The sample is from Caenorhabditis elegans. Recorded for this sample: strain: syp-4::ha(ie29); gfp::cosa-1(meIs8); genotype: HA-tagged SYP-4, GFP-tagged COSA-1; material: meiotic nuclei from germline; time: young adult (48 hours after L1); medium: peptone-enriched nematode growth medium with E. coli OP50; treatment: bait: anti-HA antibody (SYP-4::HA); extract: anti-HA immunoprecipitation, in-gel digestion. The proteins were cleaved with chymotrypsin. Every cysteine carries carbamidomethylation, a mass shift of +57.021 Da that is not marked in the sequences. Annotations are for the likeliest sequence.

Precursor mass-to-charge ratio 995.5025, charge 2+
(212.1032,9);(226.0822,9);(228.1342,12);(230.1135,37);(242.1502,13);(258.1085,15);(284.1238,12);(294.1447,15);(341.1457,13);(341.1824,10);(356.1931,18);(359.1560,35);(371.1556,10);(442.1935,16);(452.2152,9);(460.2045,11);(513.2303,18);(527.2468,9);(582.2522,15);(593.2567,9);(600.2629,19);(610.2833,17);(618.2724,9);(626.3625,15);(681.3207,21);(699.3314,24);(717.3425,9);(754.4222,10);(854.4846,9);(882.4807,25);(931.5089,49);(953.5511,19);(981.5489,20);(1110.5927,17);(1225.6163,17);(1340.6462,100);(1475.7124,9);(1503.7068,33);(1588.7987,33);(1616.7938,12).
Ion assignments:
b5 626.3625
b6 754.4222
b7 882.4807
b8 981.5489
b9 1110.5927
b10 1225.6163
b11 1340.6462
b12 1503.7068
b13 1616.7938
y2-H2O 228.1342
y3-H2O 356.1931
a7 854.4846
a8 953.5511
a12 1475.7124
a13 1588.7987
Proposed peptides: {"IRQVEQQVEDDYIQNL": "90%"}
Chemical formula: C85H136N24O31
Calculated monoisotopic mass: 1988.9803 Da
Explained intensity: 46%
Backbone bonds with an ion: 9 of 15
Source protein: DnaJ homolog subfamily B member 1 (dnj-1, Q17438)
Location: 339-354
Taxon: Caenorhabditis elegans
Measured neutral mass: 1988.990 Da
Peptide ends: one end was not made by the enzyme
Residues whose order the peaks leave open: I1-E5, Q14-L16